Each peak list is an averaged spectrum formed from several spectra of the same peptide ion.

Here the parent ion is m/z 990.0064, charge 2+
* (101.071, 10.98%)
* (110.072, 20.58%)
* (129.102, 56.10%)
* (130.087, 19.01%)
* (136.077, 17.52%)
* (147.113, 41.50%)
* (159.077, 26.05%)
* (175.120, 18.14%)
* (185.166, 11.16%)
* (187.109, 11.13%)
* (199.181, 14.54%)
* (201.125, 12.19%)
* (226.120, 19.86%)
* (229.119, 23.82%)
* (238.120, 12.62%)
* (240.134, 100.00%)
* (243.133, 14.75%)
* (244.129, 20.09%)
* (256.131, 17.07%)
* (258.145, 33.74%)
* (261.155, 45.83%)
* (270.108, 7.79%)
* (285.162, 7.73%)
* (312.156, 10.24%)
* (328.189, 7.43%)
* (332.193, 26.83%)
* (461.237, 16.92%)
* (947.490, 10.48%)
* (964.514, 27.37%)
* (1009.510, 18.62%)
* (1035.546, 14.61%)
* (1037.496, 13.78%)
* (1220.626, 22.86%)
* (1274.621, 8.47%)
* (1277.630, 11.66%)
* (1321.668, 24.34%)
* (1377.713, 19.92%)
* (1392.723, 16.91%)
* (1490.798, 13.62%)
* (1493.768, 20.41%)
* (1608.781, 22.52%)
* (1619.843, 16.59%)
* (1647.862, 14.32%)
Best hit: ASVIDTATNAAPGTILEANK plus a sodium ion in place of a proton (+21.982 Da), site not determined 0.99
From protein: Methionyl-tRNA formyltransferase (fmt, P23882)
Location: 251-270
Organism: Escherichia coli
Interpreted peaks:
y(1)-H2O 129.102
y(1)-NH3 130.087
y(1) 147.113
b(2) 159.077
internal SV 187.109
internal ID-CO 201.125
internal APG 226.120
internal ID 229.119
internal PGT-H2O 238.120
b(3)-H2O 240.134
y(2)-NH3 244.129
internal PGT 256.131
b(3) 258.145
y(2) 261.155
internal VID 328.189
y(3) 332.193
y(9)-NH3 947.490
y(9) 964.514
y(10) 1035.546
y(12) 1220.626
y(13) 1321.668
y(14) 1392.723
y(15) 1493.768
y(16) 1608.781

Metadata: Biological source: Escherichia coli. Which fragmentation method? HCD.